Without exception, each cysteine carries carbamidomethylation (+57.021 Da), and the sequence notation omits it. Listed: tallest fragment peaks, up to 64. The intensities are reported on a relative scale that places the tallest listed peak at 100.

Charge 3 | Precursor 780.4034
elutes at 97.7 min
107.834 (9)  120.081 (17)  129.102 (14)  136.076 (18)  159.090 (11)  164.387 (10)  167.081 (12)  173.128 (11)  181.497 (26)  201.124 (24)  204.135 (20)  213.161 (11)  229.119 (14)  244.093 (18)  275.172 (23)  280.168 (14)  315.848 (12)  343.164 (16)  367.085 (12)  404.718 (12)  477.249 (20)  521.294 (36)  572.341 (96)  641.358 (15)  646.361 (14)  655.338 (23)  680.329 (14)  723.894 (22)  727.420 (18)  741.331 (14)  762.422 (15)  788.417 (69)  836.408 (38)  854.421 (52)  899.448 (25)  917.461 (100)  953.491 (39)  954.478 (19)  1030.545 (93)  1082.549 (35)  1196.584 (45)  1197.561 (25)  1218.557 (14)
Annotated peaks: 129.10 is a2, 173.13 is int. LS-CO, 201.12 is int. LS, 204.14 is y2, 213.16 is int. IV, 229.12 is int. VE, 244.09 is int. EN, 275.17 is y3, 343.16 is int. VEN, 477.25 is b9^2+, 572.34 is y6, 655.34 is b12^2+, 741.33 is b7, 788.42 is y8, 836.41 is b8-H2O, 854.42 is b8, 899.45 is y9-H2O, 917.46 is y9, 953.49 is b9, 1030.55 is y10, 1196.58 is b11
Peptide: GVSHCLSIVENLLESEPSLAGK
Match probability: 0.99
Molecular formula: C100H167N27O35S; Calculated monoisotopic mass: 2338.1839 Da; Mass error: +1.9 ppm; Matched intensity: 67%; Cleavages seen: 10 of 21; Protein: Beta-catenin family protein 1, putative (TGME49_239930, A0A125YM78); Organism: Toxoplasma gondii; Observed mass: 2338.188 Da

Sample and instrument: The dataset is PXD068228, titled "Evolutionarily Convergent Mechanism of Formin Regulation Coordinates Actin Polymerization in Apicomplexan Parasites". The specimen is from Toxoplasma gondii ME49. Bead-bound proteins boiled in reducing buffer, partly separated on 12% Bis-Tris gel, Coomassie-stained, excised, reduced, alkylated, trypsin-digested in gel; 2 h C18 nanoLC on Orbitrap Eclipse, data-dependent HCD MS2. Sample conditions: strain: ME49; extract: in-gel tryptic digest. The peptides come from proteins digested with trypsin. The data come from Orbitrap Eclipse.